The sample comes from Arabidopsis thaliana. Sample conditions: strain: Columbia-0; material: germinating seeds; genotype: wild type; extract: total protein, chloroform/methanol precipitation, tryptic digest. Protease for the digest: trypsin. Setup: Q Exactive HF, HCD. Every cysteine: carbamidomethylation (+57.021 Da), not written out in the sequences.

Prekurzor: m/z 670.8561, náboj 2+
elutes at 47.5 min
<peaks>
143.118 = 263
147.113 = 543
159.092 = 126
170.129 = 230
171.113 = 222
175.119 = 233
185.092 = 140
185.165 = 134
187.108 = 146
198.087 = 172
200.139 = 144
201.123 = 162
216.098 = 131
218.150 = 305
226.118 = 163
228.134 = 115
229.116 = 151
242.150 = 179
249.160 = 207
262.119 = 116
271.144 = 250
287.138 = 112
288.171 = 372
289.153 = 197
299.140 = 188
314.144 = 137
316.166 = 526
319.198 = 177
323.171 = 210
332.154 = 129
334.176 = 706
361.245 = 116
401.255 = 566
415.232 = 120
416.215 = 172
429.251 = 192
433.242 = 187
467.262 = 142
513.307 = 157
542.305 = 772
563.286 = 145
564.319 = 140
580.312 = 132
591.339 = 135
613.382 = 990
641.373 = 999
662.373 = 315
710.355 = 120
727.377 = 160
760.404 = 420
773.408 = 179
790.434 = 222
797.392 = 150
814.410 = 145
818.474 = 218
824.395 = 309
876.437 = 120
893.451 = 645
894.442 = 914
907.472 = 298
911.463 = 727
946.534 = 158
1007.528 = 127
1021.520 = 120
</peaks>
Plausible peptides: no reliable match